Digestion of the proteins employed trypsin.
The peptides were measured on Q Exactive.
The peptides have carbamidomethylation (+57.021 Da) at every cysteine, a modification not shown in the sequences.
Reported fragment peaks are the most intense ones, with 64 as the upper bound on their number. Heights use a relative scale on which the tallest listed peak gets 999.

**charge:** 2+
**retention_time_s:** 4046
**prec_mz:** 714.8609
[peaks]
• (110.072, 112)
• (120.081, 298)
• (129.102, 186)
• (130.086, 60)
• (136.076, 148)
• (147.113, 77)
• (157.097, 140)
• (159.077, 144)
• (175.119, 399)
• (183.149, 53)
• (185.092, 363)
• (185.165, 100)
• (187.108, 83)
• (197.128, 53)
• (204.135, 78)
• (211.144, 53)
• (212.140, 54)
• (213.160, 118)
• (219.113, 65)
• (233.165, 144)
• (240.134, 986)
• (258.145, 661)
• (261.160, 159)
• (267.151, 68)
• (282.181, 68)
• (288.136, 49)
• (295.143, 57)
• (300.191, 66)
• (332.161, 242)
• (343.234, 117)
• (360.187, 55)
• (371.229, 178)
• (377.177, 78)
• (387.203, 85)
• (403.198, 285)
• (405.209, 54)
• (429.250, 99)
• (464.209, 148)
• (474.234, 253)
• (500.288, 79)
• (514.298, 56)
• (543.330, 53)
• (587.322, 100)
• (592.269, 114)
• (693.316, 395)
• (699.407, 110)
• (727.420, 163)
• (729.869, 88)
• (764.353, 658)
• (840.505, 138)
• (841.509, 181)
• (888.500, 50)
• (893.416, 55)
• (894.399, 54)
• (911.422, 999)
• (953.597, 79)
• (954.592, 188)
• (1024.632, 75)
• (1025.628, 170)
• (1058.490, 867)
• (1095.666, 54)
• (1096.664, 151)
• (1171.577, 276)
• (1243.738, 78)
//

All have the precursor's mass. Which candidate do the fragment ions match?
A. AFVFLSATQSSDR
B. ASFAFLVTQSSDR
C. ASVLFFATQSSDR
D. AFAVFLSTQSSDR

C, which is ASVLFFATQSSDR. Matching b and y ions: 7 for A, 6 for B, 12 for C and 7 for D.

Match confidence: 0.99
Assignments: {"immonium F": 120.08, "b2": 159.08, "y1": 175.12, "int(VL-CO)": 185.17, "int(SV)": 187.11, "int(VL)": 213.16, "int(FA)": 219.11, "int(LF-CO)": 233.17, "b3-H2O": 240.13, "b3": 258.15, "int(LF)": 261.16, "int(FF-CO)": 267.15, "int(SVL-H2O)": 282.18, "int(FF)": 295.14, "int(SVL)": 300.19, "a4": 343.23, "b4": 371.23, "y3": 377.18, "y4": 464.21, "b5-H2O": 500.29, "y5": 592.27, "y6": 693.32, "y7": 764.35, "y8-H2O": 893.42, "y8-NH3": 894.40, "y8": 911.42, "y9": 1058.49, "y10": 1171.58}